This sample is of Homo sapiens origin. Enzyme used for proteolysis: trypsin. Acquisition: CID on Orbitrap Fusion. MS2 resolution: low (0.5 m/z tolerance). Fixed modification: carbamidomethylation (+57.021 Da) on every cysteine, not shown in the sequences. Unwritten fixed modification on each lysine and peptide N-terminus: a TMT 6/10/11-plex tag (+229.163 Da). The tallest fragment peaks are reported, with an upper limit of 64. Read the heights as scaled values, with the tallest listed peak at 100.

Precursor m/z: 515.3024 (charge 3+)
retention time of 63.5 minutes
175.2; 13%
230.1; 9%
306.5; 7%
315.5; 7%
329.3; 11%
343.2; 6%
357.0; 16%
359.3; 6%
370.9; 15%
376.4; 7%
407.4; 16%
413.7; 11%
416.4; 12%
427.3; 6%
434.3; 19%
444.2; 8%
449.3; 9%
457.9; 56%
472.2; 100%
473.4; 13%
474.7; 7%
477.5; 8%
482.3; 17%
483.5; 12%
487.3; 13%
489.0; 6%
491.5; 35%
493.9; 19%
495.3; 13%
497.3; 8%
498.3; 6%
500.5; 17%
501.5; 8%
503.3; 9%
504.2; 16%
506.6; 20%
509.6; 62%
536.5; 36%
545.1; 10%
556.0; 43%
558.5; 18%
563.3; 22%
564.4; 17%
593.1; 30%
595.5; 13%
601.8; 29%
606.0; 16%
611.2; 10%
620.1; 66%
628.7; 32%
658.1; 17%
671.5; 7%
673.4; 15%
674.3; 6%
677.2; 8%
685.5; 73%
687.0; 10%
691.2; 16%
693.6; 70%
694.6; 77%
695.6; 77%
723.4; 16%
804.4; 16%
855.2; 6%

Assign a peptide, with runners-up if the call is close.
  RLLQLQEQMR | 0.99

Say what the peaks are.
y1 (175.2); b4²⁺ (370.9); b5²⁺ (427.3); y3 (434.3); b2-NH3 or b6-H2O²⁺ (482.3); b6²⁺ (491.5); p-H2O³⁺ (509.6); b7²⁺ (556.0); y4 (563.3); b3-NH3 (595.5); b8²⁺ (620.1); b9²⁺ (685.5); y5 (691.2); y6 (804.4)

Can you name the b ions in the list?
b4, b5, b6, b7, b8 and b9.